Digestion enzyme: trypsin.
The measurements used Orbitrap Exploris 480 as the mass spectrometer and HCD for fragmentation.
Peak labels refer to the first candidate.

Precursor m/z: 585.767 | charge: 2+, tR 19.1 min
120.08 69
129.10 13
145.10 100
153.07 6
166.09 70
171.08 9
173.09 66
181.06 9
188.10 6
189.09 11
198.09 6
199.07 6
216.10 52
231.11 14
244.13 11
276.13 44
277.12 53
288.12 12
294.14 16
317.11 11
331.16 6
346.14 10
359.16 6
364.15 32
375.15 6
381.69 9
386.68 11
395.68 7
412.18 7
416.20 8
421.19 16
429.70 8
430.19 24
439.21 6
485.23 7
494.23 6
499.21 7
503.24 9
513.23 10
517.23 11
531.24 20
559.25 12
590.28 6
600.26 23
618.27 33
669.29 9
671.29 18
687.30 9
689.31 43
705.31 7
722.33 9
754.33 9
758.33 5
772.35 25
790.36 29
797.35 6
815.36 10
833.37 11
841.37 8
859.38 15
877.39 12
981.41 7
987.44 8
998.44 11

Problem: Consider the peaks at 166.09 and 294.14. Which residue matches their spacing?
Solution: Spacing 128.05 -> glutamine (Q), residue mass 128.06.

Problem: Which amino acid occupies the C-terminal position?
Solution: Phenylalanine, i.e. F.

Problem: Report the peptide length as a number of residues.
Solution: 11 residues.

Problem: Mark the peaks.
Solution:
166.09  y1
294.14  y2
998.44  y9
173.09  b2
288.12  b3
531.24  b5
618.27  b6
689.31  b7
790.36  b8
395.68  b8++
877.39  b9
276.13  y2-H2O
277.12  y2-NH3
364.15  y3-NH3
981.41  y9-NH3
513.23  b5-H2O
600.26  b6-H2O
772.35  b8-H2O
386.68  b8-H2O++
859.38  b9-H2O
430.19  b9-H2O++
987.44  b10-H2O
145.10  a2
503.24  a5
590.28  a6
171.08  int. TS-H2O
188.10  int. SQ-CO
189.09  int. TS
198.09  int. SQ-H2O
216.10  int. SQ
244.13  int. DK
331.16  int. KDS
375.15  int. DSAT
120.08  F immonium

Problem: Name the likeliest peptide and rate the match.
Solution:
- TADKDSATSQF 99%